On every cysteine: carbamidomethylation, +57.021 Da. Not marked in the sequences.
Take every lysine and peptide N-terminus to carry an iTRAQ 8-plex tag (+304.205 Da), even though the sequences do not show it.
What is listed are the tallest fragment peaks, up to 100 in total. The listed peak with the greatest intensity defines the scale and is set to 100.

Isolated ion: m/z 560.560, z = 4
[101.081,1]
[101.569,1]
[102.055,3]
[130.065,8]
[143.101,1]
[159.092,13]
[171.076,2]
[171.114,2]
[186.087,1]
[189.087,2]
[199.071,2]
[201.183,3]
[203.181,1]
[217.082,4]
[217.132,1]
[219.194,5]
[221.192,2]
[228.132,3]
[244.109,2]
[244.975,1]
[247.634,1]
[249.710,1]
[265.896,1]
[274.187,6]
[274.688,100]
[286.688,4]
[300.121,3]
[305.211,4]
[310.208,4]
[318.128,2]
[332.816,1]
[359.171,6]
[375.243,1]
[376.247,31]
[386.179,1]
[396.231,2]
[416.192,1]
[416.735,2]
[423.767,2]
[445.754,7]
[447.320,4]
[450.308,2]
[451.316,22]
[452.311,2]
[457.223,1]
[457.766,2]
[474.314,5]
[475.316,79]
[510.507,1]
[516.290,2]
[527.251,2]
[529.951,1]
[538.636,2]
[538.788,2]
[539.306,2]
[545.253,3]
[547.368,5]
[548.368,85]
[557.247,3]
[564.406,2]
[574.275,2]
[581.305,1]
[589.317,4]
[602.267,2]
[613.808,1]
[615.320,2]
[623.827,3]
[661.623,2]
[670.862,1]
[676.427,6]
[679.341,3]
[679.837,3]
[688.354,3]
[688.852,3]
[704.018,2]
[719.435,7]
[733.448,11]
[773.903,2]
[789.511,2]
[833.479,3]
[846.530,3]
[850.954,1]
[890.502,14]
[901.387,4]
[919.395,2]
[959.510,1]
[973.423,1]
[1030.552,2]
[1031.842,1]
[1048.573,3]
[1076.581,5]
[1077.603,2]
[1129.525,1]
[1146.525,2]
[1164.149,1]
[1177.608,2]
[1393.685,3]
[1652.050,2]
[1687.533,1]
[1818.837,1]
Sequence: AVPFNGWTSELGGAPK
Match confidence: 99%
Runners-up: -
Elemental formula: C89[13C]14H159N25[15N]2O28
Intensity explained: 73%
Bond coverage: 12 of 15
Source protein: ATP synthase subunit gamma, mitochondrial (PHATRDRAFT_18398, B7FTE2)
Peak assignments:
| m/z | ion |
|---|---|
| 274.688 | y2++ |
| 548.368 | y2+ |
| 475.316 | b2+ |
| 376.247 | b1+ |
| 451.316 | y1+ |
| 890.502 | b6+ |
| 159.092 | imm W |
| 733.448 | y5+ |
| 719.435 | b4+ |
| 359.171 | internal PFN |
| 676.427 | y4+ |
| 1076.581 | b7+ |
| 447.320 | a2+ |
| 217.082 | internal SE |
| 310.208 | y3++ |
| 305.211 | whole tag |
| 102.055 | imm E |
| 833.479 | b5+ |
| 846.530 | y6+ |
| 228.132 | internal LGG |
| 318.128 | internal TSE |
| 199.071 | internal SE-H2O |
| 602.267 | internal PFNGW |
| 171.076 | internal TS-H2O |
| 423.767 | y6++ |
| 171.114 | internal LG |
| 244.109 | internal GW |
| 189.087 | internal TS |
| 186.087 | internal GGA |
| 416.192 | internal PFNG |

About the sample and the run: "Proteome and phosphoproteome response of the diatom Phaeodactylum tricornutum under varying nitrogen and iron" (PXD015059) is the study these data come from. Sample: Phaeodactylum tricornutum. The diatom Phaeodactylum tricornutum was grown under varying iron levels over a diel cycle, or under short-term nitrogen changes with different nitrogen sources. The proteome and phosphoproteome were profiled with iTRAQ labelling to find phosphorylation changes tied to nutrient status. Proteolysis: trypsin. Source instrument: LTQ Orbitrap Velos.